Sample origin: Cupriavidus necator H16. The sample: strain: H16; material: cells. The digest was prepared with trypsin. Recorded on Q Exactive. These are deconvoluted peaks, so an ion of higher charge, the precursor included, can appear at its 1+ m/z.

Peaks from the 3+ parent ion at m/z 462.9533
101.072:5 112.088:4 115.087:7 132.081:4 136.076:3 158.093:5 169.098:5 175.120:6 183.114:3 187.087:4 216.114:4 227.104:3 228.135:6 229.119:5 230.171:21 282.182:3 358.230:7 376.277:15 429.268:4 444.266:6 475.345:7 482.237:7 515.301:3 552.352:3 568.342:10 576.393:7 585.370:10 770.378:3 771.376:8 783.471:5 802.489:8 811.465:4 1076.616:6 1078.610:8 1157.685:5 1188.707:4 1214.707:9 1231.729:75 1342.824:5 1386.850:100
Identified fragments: 101.072 imm. Q | 112.088 imm. R-NH3 | 230.171 whole tag | 358.230 b1 | 376.277 y1 | 429.268 b2 | 475.345 y2 | 568.342 b3-NH3 | 576.393 y3 | 585.370 b3 | 783.471 a5 | 802.489 y5 | 811.465 b5 | 1386.850 parent
Suggested sequence: (tmt)-QARPETVK(tmt)
ID confidence: firm
Alternatives: none in contention
Precursor mass error: -1.1 ppm
Explained intensity: 51%
Source protein: Phosphoenolpyruvate synthase (ppsA, Q0KA33)
Location: 335-342
Neutral mass: 1385.838 Da
Cleavage: one end was not made by the enzyme